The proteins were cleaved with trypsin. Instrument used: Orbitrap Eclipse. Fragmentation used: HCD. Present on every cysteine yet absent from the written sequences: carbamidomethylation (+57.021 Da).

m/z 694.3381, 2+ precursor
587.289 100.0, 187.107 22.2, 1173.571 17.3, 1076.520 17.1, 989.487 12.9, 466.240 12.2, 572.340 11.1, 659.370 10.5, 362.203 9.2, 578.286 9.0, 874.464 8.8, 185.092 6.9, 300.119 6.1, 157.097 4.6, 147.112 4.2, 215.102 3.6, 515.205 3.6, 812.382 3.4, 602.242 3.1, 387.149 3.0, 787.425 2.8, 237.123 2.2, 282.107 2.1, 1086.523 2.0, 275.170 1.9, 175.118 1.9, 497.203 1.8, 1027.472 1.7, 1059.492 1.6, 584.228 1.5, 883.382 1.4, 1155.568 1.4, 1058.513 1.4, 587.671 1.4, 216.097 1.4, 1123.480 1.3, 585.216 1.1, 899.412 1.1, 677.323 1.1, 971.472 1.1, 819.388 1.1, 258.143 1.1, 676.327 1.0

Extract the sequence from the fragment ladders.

Neutral precursor mass: 1386.662 Da, from m/z 694.3381 at charge 2+.

Reading the y ions from the C-terminus, with water plus a proton (19.018) as the start:
y1 147.112: +128.094 = K
y2 275.170: +128.058 = Q
y3 362.203: +87.033 = S
y5 572.340: +210.137 = maybe L/I + P; order not shown
y6 659.370: +87.030 = S
y7 787.425: +128.055 = Q
y8 874.464: +87.039 = S
y9 989.487: +115.023 = D
y10 1076.520: +87.033 = S
y11 1173.571: +97.051 = P
From the end of the y ladder to the whole peptide (MH+): 214.10 = maybe D + V; order not shown

What the steps support is [gap 214.10]PSDSQS[gap 210.137]SQK; they leave the rest open.

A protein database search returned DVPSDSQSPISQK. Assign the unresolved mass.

DV accounts for the 214.10 gap (calc. 214.095).
PI accounts for the 210.137 gap (calc. 210.137).
Calculated mass 1386.663 Da; observed 1386.662 Da.

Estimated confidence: 0.99
Assignments:
147.112: y1
275.170: y2
362.203: y3
572.340: y5
659.370: y6
787.425: y7
874.464: y8
989.487: y9
1076.520: y10
1173.571: y11
587.289: y11²⁺
215.102: b2
258.143: y2-NH3
971.472: y9-H2O
1058.513: y10-H2O
1059.492: y10-NH3
1155.568: y11-H2O
578.286: y11-H2O²⁺
187.107: a2
157.097: internal PS-CO
185.092: internal PS
216.097: internal SQ
282.107: internal PSD-H2O
300.119: internal PSD
387.149: internal PSDS
515.205: internal PSDSQ
602.242: internal PSDSQS